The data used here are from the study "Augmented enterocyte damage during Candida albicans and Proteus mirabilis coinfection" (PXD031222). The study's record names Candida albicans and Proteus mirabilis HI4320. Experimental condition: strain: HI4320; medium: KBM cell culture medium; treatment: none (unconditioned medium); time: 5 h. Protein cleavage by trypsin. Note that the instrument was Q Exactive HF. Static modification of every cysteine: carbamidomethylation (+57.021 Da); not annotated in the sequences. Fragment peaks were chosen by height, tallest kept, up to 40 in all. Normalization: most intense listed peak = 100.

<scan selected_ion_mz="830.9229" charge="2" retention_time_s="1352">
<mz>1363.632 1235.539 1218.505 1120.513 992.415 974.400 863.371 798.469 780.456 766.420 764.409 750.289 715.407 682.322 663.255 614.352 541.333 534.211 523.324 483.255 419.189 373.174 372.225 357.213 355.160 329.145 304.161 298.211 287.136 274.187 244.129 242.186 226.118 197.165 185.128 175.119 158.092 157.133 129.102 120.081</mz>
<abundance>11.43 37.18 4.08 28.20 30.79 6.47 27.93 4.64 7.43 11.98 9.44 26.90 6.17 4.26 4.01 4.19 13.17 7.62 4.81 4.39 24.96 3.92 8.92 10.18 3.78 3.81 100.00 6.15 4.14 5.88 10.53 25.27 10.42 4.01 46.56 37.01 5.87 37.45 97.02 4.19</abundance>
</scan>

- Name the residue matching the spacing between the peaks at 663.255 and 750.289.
  The distance between the peaks is 87.034, which fits the residue mass of serine (S), 87.032.

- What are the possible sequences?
  ALLKDKEISEDDER
Match confidence: 99%

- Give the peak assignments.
  a2 157.133 | y1-17 158.092 | y1 175.119 | b2 185.128 | int. LK 242.186 | int. KD 244.129 | y2-17 287.136 | b3 298.211 | y2 304.161 | int. DKE-18 355.160 | int. LKD 357.213 | int. KDK 372.225 | int. DKE 373.174 | y3 419.189 | b5-18 523.324 | y4 534.211 | b5 541.333 | y5 663.255 | y11(2+) 682.322 | y6 750.289 | b7-18 780.456 | b7 798.469 | y7 863.371 | y8-18 974.400 | y8 992.415 | y9 1120.513 | y10-17 1218.505 | y10 1235.539 | y11 1363.632

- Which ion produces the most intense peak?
  Ion: y2. m/z: 304.161. Corresponds to the last 2 residues (ER), charge 1+.

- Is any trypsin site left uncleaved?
  2 skipped, after K4 and K6.

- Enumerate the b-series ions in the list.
  b2, b3, b5 and b7.